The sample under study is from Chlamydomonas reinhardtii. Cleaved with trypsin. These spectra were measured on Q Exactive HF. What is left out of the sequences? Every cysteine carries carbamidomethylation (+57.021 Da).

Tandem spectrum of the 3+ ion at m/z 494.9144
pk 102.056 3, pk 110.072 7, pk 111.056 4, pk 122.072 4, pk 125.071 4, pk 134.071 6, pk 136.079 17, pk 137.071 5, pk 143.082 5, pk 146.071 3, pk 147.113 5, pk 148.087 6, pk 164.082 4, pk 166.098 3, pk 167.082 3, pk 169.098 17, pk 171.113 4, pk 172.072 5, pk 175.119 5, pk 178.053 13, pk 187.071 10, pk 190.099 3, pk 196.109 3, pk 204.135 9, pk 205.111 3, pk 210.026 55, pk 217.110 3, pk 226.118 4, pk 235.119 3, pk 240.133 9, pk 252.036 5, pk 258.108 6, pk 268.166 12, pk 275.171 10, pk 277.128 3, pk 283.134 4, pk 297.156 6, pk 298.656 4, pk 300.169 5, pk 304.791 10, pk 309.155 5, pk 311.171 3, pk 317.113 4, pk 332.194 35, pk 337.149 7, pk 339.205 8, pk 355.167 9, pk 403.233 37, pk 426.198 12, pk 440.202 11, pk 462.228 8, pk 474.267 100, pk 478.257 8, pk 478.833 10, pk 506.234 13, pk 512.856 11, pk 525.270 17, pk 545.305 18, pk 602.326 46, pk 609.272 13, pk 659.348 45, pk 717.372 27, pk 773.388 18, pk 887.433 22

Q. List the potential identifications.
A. ADAPAVAGGGGGGAAAGAGK (99%)

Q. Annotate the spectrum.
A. 143.08 internal AA, 147.11 y(1), 169.10 internal AP, 171.11 internal AV, 172.07 internal GGG, 187.07 b(2), 204.14 y(2), 240.13 internal APA, 258.11 b(3), 268.17 internal PAV, 275.17 y(3), 332.19 y(4), 337.15 b(4)-H2O, 339.21 internal APAV, 355.17 b(4), 403.23 y(5), 426.20 b(5), 474.27 y(6), 525.27 b(6), 545.31 y(7), 602.33 y(8), 659.35 y(9), 773.39 y(11), 887.43 y(13)

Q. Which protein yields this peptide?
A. 3-beta hydroxysteroid dehydrogenase/isomerase domain-containing protein (CHLRE_12g518650v5, A8J664), residues 379 to 398.

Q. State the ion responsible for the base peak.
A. The identity of the m/z 474.267 peak is y(6): the last 6 residues (AAGAGK), charge 1+.

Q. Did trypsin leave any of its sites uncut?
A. Missed cleavages: none.